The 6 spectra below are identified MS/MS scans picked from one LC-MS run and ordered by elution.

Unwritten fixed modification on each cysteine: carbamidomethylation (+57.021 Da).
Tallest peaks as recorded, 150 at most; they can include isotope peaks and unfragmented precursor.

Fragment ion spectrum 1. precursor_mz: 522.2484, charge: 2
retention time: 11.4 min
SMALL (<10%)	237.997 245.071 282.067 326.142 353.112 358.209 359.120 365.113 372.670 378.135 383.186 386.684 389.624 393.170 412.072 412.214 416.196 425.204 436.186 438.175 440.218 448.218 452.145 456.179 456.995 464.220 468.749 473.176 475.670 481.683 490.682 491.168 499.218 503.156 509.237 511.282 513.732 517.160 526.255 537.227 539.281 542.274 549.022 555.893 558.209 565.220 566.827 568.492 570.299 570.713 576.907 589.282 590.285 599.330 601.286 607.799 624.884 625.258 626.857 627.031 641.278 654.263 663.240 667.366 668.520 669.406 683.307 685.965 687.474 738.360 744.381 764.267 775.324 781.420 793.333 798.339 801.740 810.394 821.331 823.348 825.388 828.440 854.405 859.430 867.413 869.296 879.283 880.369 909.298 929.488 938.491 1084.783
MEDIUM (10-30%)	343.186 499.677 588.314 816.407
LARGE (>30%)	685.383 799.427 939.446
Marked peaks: 685.383: y6+ | 799.427: y7+ | 359.120: b3+ | 456.179: b4+ | 798.339: b7+ | 667.366: y6-H2O+ | 781.420: y7-H2O+ | 880.369: b8-NH3+ | 513.732: parent-NH3++ | 539.281: internal-PNVEV
Peptide candidates:
#1 DENPNVEVK (confidence 85%)
#2 none of these (confidence 15%)
Precursor mass error: -10.4 ppm
Cleavages seen: 4 of 8
Order taken from the database: D1-E2, N5-E7, V8-K9

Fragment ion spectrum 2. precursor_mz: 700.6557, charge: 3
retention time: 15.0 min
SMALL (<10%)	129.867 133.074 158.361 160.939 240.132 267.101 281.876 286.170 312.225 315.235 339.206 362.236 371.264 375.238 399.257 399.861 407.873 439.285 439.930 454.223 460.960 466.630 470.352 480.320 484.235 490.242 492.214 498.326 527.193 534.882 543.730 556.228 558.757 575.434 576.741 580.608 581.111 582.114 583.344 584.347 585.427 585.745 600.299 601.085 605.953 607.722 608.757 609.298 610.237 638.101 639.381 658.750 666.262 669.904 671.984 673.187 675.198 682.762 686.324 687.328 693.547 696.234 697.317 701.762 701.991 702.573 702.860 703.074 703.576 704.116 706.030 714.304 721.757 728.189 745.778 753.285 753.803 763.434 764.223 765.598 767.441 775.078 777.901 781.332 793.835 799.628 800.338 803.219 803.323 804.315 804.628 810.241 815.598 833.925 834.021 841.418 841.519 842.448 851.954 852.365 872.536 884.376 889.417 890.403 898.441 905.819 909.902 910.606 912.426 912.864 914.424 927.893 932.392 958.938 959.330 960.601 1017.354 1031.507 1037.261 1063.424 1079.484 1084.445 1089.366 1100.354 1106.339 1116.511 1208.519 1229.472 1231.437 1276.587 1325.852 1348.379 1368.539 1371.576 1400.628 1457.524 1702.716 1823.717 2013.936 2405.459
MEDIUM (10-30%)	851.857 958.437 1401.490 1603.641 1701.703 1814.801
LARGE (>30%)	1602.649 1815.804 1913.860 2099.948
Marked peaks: 490.242: y4+ | 1079.484: y9+ | 1208.519: y10+ | 1368.539: y11+ | 753.285: y12++ | 1602.649: y13+ | 1701.703: y14+ | 1814.801: y15+ | 1913.860: y16+ | 286.170: b3+ | 399.257: b4+ | 498.326: b5+ | 927.893: b16++ | 889.417: y7-H2O+ | 890.403: y7-NH3+ | 480.320: b5-H2O+ | 371.264: a4+ | 312.225: internal-VVL | 696.234: internal-PHCEGD | 1603.641: y13+ isotope | 1702.716: y14+ isotope | 1815.804: y15+ isotope
Peptide candidates:
#1 SVVLVPHCEGDKCEDEVK (confidence 99%)
Precursor mass error: -10.0 ppm
Cleavages seen: 10 of 17
Order taken from the database: S1-V2, G10-E14, D15-E16, V17-K18

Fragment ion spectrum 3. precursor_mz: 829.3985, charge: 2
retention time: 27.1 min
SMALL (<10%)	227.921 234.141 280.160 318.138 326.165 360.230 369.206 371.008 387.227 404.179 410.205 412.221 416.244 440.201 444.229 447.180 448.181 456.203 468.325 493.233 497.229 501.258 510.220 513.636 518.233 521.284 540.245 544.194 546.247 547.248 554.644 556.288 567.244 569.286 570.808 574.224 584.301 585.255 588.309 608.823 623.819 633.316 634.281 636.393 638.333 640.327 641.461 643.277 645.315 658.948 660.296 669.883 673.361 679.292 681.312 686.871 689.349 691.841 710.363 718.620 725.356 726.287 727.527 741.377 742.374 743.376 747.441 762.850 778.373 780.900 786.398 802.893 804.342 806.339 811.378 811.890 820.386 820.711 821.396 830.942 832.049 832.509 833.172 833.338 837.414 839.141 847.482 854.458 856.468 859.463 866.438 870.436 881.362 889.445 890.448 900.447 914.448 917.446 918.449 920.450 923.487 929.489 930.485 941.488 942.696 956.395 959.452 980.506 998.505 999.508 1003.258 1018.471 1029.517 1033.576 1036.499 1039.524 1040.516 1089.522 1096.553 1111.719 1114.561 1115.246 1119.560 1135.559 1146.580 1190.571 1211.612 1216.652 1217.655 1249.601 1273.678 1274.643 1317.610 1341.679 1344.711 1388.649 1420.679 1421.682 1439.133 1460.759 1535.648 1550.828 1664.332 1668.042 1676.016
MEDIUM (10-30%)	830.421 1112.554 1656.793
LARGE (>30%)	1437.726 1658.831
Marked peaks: 234.141: y2+ | 569.286: y5+ | 640.327: y6+ | 741.377: y7+ | 854.458: y8+ | 941.488: y9+ | 998.505: y10+ | 1112.554: y11+ | 1211.612: y12+ | 1437.726: y14+ | 318.138: b3+ | 447.180: b4+ | 546.247: b5+ | 660.296: b6+ | 804.342: b8+ | 917.446: b9+ | 1018.471: b10+ | 1089.522: b11+ | 1190.571: b12+ | 923.487: y9-H2O+ | 980.506: y10-H2O+ | 1420.679: y14-NH3+ | 710.363: y14-H2O++ | 643.277: b6-NH3+ | 820.386: parent-H2O++ | 448.181: b4+ isotope | 547.248: b5+ isotope | 918.449: b9+ isotope | 999.508: y10+ isotope | 1421.682: y14-NH3+ isotope
Peptide candidates:
#1 GYPEVNGSITATSFSK (confidence 90%)
Precursor mass error: -10.3 ppm
Cleavages seen: 12 of 15
Order taken from the database: G1-Y2, S13-F14, S15-K16

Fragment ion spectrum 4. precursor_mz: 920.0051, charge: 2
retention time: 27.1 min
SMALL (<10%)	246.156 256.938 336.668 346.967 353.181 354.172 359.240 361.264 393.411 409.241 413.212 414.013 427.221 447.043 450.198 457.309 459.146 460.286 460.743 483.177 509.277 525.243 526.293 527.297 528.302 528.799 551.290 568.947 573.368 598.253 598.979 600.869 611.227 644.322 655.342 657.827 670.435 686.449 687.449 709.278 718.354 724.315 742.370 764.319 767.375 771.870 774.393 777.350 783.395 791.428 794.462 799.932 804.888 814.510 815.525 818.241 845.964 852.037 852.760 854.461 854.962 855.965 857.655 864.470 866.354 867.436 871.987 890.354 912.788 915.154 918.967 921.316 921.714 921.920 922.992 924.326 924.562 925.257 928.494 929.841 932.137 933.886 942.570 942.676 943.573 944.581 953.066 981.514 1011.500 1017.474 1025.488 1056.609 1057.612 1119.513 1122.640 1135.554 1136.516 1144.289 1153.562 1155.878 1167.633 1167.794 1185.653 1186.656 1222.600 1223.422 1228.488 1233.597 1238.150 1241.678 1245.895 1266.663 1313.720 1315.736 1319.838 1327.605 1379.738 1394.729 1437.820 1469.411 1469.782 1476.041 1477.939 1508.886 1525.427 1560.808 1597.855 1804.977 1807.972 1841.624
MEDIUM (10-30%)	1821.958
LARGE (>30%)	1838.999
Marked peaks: 246.156: y2+ | 359.240: y3+ | 460.286: y4+ | 573.368: y5+ | 686.449: y6+ | 814.510: y7+ | 942.570: y8+ | 1056.609: y9+ | 1185.653: y10+ | 1313.720: y11+ | 1597.855: y14+ | 526.293: b5+ | 783.395: b7+ | 1025.488: b9+ | 1153.562: b10+ | 924.562: y8-H2O+ | 1167.633: y10-H2O+ | 854.461: y15-H2O++ | 353.181: b3-NH3+ | 1135.554: b10-H2O+ | 1136.516: b10-NH3+ | 1838.999: parent+ | 413.212: internal-QQGV | 527.297: b5+ isotope | 528.302: b5+ 2nd isotope | 854.962: y15-H2O++ isotope | 943.573: y8+ isotope | 1057.612: y9+ isotope | 1186.656: y10+ isotope
Peptide candidates:
#1 LQQGVQENQQILTIAR (confidence 99%)
Precursor mass error: -2.9 ppm
Cleavages seen: 11 of 15
Order taken from the database: L1-Q2, Q3-V5, A15-R16

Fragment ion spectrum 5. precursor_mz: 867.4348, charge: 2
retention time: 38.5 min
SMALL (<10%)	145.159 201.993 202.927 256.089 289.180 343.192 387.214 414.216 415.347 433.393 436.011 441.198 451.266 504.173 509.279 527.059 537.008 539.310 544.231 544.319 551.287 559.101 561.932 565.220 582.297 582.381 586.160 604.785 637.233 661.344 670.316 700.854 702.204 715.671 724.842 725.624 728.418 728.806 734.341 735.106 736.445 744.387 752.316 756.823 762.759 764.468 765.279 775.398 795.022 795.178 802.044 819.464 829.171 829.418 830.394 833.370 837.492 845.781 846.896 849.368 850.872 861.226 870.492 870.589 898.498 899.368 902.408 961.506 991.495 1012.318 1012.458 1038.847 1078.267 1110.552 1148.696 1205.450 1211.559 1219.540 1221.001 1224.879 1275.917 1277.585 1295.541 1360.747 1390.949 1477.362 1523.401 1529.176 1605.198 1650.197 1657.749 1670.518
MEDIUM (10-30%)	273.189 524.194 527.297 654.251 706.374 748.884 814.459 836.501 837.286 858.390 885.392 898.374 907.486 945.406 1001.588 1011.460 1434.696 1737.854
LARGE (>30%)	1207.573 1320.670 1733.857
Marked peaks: 898.374: y7+ | 1011.460: y8+ | 1207.573: y10+ | 1320.670: y11+ | 1434.696: y12+ | 414.216: b3+ | 527.297: b4+ | 836.501: b7+ | 509.279: b4-H2O+ | 819.464: b7-NH3+ | 1012.458: y8+ isotope
Peptide candidates:
#1 LWNLPVIFSCENNK (confidence 90%)
Precursor mass error: -3.2 ppm
Cleavages seen: 5 of 13
Order taken from the database: L1-W2, P5-V6, F8-K14

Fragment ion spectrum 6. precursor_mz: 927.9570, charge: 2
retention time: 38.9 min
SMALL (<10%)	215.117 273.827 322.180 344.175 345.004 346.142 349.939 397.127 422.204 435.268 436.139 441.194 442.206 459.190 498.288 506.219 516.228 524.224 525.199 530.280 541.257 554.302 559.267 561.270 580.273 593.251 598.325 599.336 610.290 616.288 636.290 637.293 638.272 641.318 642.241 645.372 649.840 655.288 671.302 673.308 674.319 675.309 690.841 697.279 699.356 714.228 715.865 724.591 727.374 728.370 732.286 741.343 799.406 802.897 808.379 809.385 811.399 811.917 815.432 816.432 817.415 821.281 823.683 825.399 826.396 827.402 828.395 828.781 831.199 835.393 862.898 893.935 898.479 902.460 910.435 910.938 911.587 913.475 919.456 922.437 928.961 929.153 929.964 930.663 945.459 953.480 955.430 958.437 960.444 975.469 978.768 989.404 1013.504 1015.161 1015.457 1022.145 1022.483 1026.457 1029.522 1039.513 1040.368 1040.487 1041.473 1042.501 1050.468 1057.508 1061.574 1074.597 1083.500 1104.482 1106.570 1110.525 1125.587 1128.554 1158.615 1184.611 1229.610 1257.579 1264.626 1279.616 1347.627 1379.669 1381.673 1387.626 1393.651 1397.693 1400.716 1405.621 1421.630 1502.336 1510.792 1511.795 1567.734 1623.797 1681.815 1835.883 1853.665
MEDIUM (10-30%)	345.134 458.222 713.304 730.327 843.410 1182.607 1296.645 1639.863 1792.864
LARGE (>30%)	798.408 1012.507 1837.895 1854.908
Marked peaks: 322.180: y2+ | 435.268: y3+ | 598.325: y4+ | 727.374: y5+ | 798.408: y6+ | 1012.507: y8+ | 1125.587: y9+ | 1182.607: y10+ | 1296.645: y11+ | 1397.693: y12+ | 699.356: y12++ | 1510.792: y13+ | 345.134: b3+ | 458.222: b4+ | 559.267: b5+ | 673.308: b6+ | 730.327: b7+ | 843.410: b8+ | 958.437: b9+ | 1057.508: b10+ | 1128.554: b11+ | 1257.579: b12+ | 554.302: y9-H2O++ | 1279.616: y11-NH3+ | 1379.669: y12-H2O+ | 690.841: y12-NH3++ | 811.399: y14-H2O++ | 441.194: b4-NH3+ | 541.257: b5-H2O+ | 655.288: b6-H2O+ | 713.304: b7-NH3+ | 825.399: b8-H2O+ | 826.396: b8-NH3+ | 1039.513: b10-H2O+ | 1040.487: b10-NH3+ | 1110.525: b11-H2O+ | 919.456: parent-NH3++ | 1854.908: parent+ | 799.406: y6+ isotope | 827.402: b8-NH3+ isotope | 1013.504: y8+ isotope | 1511.795: y13+ isotope
Peptide candidates:
#1 SQELTNGIDVAEYLFR (confidence 99%)
Precursor mass error: -8.9 ppm
Cleavages seen: 12 of 15
Order taken from the database: S1-E3, F15-R16

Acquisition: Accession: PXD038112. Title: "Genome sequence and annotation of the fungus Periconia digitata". The material is from Periconia digitata. Sample details: strain: Y3 (CNCM I-4278); material: mycelium. Digestion enzyme: trypsin. Instrument | timsTOF Pro.